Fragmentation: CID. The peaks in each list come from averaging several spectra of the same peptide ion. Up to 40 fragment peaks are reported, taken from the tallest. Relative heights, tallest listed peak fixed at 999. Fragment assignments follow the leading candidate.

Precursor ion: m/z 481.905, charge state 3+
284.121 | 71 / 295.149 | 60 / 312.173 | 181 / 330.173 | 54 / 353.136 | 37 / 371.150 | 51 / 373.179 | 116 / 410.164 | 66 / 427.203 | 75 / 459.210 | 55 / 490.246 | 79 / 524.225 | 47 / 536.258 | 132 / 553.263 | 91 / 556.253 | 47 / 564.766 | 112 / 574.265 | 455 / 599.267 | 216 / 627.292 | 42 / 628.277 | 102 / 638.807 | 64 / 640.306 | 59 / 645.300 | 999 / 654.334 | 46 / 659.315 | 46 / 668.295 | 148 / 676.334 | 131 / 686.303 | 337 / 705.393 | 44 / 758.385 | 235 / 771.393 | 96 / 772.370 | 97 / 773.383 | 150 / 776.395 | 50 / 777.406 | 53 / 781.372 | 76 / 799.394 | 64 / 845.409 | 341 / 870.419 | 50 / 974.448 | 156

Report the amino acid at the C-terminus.
R (arginine).

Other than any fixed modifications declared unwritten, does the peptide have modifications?
No modification to report.

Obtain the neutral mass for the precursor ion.
In daltons, 1442.693, from (m/z − 1.00728) × 3.

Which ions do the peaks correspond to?
312.17 = y2, 427.20 = y3, 574.27 = y4, 645.30 = y5, 758.39 = y6, 845.41 = y7, 974.45 = y8, 536.26 = y9++, 564.77 = y10++, 373.18 = b4, 599.27 = b6, 686.30 = b7, 799.39 = b8, 870.42 = b9, 295.15 = y2-NH3, 410.16 = y3-NH3, 556.25 = y4-H2O, 627.29 = y5-H2O, 628.28 = y5-NH3, 668.30 = b7-H2O, 781.37 = b8-H2O, 771.39 = a8, 284.12 = internal-GPE, 371.15 = internal-GPES

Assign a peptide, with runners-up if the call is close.
PAFGPESLAFDHR (prob. 0.99)

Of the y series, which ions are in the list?
y2, y3, y4, y5, y6, y7, y8, y9 and y10.